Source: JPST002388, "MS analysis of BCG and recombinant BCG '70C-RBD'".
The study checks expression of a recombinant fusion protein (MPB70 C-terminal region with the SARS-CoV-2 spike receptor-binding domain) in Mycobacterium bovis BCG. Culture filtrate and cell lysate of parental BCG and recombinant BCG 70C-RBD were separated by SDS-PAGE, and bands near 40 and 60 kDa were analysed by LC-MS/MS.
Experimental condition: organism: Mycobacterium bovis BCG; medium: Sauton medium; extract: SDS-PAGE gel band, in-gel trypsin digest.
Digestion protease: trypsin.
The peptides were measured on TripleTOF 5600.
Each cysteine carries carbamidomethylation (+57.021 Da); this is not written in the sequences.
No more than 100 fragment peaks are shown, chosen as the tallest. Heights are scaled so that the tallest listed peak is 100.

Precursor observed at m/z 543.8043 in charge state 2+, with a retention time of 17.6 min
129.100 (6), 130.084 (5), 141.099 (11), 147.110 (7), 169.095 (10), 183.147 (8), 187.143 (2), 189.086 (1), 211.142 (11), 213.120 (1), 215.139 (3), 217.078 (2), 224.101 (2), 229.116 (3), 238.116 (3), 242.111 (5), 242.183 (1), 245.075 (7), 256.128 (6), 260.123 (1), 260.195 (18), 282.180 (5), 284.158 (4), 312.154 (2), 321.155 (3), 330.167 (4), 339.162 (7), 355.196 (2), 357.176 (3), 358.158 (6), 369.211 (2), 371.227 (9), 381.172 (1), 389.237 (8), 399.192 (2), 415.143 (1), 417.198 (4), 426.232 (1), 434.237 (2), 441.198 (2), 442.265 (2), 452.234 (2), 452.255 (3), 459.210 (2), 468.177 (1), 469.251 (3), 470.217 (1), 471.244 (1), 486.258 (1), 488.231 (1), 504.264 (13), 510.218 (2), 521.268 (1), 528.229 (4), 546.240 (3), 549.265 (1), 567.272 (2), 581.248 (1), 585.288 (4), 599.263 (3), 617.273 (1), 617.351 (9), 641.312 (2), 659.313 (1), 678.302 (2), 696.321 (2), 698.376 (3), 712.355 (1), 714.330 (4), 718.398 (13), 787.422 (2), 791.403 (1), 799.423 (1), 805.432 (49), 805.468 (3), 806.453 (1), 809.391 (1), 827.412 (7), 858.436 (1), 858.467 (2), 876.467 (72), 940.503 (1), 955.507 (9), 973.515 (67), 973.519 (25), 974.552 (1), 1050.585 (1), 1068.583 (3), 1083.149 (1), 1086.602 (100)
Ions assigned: precursor (1086.602), y_8 (876.467), y_7 (805.432), y_9 (973.519), y_2 (260.195), y_6 (718.398), y_4 (504.264), b_2 (211.142), int PA (169.095), y_3-18 (371.227), y_9-18 (955.507), y_5 (617.351), a_2 (183.147), y_3 (389.237), b_8 (827.412), y_1 (147.110), int DE (245.075), int IDE (358.158), int PAS (256.128), y_1-17 (130.084), b_3 (282.180), int AST-18 (242.111), int PASTID (585.288), int TID (330.167), int STID (417.198), int ID (229.116), int PAST (357.176), int PAS-18 (238.116), b_5-18 (452.255), b_7 (698.376), int TI (215.139), b_4 (369.211), y_8-18 (858.467), int TIDE (459.210), int TID-18 (312.154), y_7-18 (787.422), int TI-28 (187.143), a_8 (799.423), y_4-18 (486.258), int IDEL (471.244), int ST (189.086), b_9 (940.503), b_8-18 (809.391), int AST (260.123)
Likeliest peptide: LPASTIDELK [99%]
Mods: none | Molecular formula: C48H83N11O17 | Calculated mass: 1085.5968 Da | Share of listed intensity explained: 73% | Residues whose order the peaks leave open: none